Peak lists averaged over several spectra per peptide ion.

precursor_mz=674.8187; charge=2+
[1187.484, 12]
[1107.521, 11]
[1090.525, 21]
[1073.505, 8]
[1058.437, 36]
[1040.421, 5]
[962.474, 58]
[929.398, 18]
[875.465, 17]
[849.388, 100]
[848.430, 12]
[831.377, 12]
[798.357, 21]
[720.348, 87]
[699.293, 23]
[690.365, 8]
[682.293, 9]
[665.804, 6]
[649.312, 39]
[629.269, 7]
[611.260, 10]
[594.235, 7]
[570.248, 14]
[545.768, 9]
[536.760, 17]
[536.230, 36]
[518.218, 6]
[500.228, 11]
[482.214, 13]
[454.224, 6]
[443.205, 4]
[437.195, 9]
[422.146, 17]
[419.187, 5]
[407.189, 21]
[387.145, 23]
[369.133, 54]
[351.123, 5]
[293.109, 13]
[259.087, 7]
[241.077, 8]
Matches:
  EEQLEALEMEK	99%
PTMs: none | Chemical formula: C56H93N13O23S | Calculated monoisotopic mass: 1347.6228 Da | Intensity explained: 69% | Bond coverage: 7 of 10
Ion assignments:
b2-H2O+ 241.08
b2+ 259.09
b3-H2O+ 369.13
b3+ 387.15
y3+ 407.19
EALE internal 443.21
b4-H2O+ 482.21
b4+ 500.23
y4-H2O+ 518.22
y4+ 536.23
y9-H2O++ 536.76
y9++ 545.77
b5-H2O+ 611.26
b5+ 629.27
y5+ 649.31
precursor-H2O++ 665.80
b6-H2O+ 682.29
y6+ 720.35
y7-H2O+ 831.38
y7+ 849.39
y8+ 962.47
y9+ 1090.53

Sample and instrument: The specimen is from Zea mays. Spectra were acquired by CID fragmentation.